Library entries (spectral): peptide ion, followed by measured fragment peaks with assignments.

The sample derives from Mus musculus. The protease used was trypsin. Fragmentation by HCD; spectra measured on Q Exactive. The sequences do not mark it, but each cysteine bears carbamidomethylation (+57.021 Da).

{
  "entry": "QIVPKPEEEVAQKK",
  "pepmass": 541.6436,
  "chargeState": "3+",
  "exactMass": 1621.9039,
  "m_z": [120.081,129.066,129.103,130.087,136.076,147.113,169.134,175.119,196.145,197.129,199.108,200.104,203.103,214.155,224.139,225.123,226.155,227.104,231.098,234.145,236.041,240.135,242.150,247.112,249.160,253.093,263.106,272.172,275.208,281.081,287.151,304.177,323.208,353.183,420.262,428.241,452.252,462.248,462.753,463.265,474.304,505.240,529.281,529.973,535.640,535.973,566.310,573.374,581.294,593.329,616.856,641.856,671.377,672.389,679.882,680.384,691.390,702.411,710.341,721.337,831.464,834.418,929.461,1057.557],
  "intensity": [11,9,100,12,33,27,9,15,18,23,17,7,11,24,14,6,50,11,8,15,6,10,13,46,18,8,21,25,9,7,19,10,23,6,6,11,7,14,17,8,15,7,44,8,50,56,6,9,8,8,16,40,11,20,6,20,23,9,7,6,6,6,7,48],
  "assignment": ["","","y1-H2O","y1-NH3","","y1","","","","","","","","a2","b2-H2O","b2-NH3","","","","","","","b2","","","","","","y2","","","","b3-H2O","","b4-H2O","y11^3","b8-H2O^2","","","","y4","","y9^2","","parent-H2O^3","parent-NH3^3","b10-H2O^2","y5","PKPEE internal","y10^2","","y11^2","","","","","y12^2","y6","PKPEEE internal","","y7","","","y9"]
}
Probability: 99%

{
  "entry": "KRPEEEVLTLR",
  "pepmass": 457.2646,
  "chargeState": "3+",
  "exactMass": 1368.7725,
  "m_z": [102.055,120.081,129.102,136.076,143.118,147.112,158.092,173.129,175.119,183.113,185.104,185.165,187.144,197.128,199.108,201.123,215.139,221.092,227.102,247.639,251.671,268.176,271.177,285.203,288.202,298.163,312.161,320.674,345.223,356.143,362.685,367.678,371.197,376.189,376.682,385.194,389.250,412.224,420.732,426.218,434.731,484.323,485.192,485.312,489.240,494.272,502.334,511.299,580.232,595.315,601.403,612.341,623.317,640.341,715.410,724.364,730.444,741.387,750.337,752.357,769.382,840.459,851.427,868.450],
  "intensity": [24,8,9,22,4,4,5,4,34,4,7,6,7,4,5,8,7,5,8,4,5,15,6,6,15,6,12,6,4,5,6,4,8,4,22,17,69,5,18,6,10,6,3,4,4,6,100,5,7,5,26,5,10,9,5,4,9,7,9,20,34,5,6,9],
  "assignment": ["imm E","","","","","","y1-NH3","","y1","","","","LT-CO internal","LT-H2O internal","PE-CO internal","","LT internal","","PE internal","b4-NH3^2","y4^2","b2-NH3","y2-NH3","b2","y2","","b5-NH3^2","b5^2","","PEE internal","","","","b6-H2O^2","b6-NH3^2","b6^2","y3","","","b7-NH3^2","b7^2","y4-H2O","","y4-NH3","","b4-NH3","y4","b4","","","y5","y10-H2O^2","b5-NH3","b5","","","y6","a6","","b6-NH3","b6","a7","b7-NH3","b7"]
}
Probability: 99%